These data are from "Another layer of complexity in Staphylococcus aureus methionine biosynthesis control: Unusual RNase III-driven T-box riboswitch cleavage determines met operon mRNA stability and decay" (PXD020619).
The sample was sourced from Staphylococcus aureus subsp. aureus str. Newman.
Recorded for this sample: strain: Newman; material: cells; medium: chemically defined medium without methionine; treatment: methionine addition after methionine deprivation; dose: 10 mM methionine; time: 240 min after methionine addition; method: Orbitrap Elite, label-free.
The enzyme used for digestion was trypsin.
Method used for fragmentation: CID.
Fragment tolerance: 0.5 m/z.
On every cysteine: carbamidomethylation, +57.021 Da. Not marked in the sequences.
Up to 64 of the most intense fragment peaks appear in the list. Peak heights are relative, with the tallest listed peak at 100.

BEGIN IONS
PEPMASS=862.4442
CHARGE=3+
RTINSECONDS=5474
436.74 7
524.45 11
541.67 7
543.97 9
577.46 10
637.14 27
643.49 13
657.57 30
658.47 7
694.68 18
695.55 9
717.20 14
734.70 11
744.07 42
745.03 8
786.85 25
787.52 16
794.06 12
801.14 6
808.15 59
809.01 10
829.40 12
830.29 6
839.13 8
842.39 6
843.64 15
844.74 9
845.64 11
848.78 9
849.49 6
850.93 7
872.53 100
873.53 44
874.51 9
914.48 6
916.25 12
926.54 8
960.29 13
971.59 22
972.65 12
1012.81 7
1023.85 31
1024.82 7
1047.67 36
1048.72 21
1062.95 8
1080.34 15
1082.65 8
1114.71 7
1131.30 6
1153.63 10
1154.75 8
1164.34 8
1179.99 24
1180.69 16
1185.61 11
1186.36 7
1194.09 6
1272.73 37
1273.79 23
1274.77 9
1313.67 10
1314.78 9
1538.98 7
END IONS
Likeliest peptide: INPHVEVHGVACPGFVPLVEQMR
Estimated confidence: firm, 99%
Lower-ranked matches: nothing close
Mods: only the fixed ones; Formula: C115H181N33O31S2; Calculated monoisotopic mass: 2584.3043 Da; Precursor error: +2.5 ppm; Cleavages seen: 10 of 22; Order taken from the database: I1-N2, V5-H8, G9-V10, P13-G14, P17-R23
Fragment ions: [(436.74, "y7++"), (577.46, "b11++"), (637.14, "y11++"), (657.57, "b12++"), (717.20, "y12++"), (734.70, "b14++"), (786.85, "y21+++"), (808.15, "b15++"), (872.53, "y7+"), (873.53, "y7+ 13C"), (926.54, "b8+"), (971.59, "y8+"), (972.65, "y8+ 13C"), (1062.95, "y19++"), (1082.65, "b10+"), (1131.30, "y20++"), (1153.63, "b11+"), (1154.75, "b11+ 13C"), (1179.99, "y21++"), (1272.73, "y11+"), (1273.79, "y11+ 13C"), (1313.67, "b12+"), (1314.78, "b12+ 13C")]